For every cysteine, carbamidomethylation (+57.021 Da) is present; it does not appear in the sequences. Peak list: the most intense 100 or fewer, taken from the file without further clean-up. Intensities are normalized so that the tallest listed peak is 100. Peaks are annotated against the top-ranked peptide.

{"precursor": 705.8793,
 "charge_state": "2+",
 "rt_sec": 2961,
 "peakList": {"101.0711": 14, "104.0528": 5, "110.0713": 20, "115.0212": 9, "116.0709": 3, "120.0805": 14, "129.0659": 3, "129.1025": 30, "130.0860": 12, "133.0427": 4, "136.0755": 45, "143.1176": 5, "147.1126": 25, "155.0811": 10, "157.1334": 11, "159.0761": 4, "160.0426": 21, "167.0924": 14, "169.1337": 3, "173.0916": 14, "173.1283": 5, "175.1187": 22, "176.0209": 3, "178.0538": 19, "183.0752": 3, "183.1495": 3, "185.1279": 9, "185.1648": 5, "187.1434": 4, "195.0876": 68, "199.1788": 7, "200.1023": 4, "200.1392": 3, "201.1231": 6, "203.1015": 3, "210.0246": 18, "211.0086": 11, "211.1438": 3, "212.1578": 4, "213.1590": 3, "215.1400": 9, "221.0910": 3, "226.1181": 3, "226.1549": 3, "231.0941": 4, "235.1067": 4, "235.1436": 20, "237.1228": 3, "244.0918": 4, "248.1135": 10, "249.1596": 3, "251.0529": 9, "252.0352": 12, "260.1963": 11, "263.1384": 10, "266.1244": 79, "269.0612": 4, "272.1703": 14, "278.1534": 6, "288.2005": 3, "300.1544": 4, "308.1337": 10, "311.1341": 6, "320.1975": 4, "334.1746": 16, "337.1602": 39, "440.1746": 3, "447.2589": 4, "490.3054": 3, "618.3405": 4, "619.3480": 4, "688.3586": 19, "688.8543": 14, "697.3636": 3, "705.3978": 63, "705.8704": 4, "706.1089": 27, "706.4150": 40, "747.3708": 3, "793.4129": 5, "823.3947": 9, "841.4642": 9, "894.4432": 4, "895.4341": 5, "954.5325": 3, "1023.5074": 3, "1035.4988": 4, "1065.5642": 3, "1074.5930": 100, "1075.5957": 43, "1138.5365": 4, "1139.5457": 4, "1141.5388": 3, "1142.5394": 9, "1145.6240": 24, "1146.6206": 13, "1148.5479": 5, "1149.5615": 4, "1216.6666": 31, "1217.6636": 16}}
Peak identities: 110.0713 [immonium H] | 136.0755 [immonium Y] | 157.1334 [int(AL-CO)] | 167.0924 [a2] | 175.1187 [y1] | 185.1279 [int(AL)] | 195.0876 [b2] | 235.1067 [int(YA)] | 248.1135 [b3-H2O] | 266.1244 [b3] | 337.1602 [b4] | 618.3405 [b7] | 619.3480 [b7 M+1] | 697.3636 [precursor-NH3 2+] | 793.4129 [y7] | 1074.5930 [y10] | 1075.5957 [y10 M+1] | 1145.6240 [y11] | 1146.6206 [y11 M+1] | 1216.6666 [y12] | 1217.6636 [y12 M+1]
Candidate: GHAAPALYAALAER (90%)
Modifications: none | Chemical formula: C63H99N19O18 | Error: +1.8 ppm | Share of listed intensity explained: 45% | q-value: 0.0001

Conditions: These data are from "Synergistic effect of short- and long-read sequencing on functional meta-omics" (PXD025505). The study compares short-read, long-read and hybrid metagenomic assemblies for gene and protein prediction. For one human fecal sample from a healthy volunteer, metatranscriptomic and metaproteomic data were used to check the metagenome-based protein predictions. The single metaproteomic run is searched against the predicted protein databases. Enzyme used for proteolysis: trypsin. Spectra from Q Exactive HF.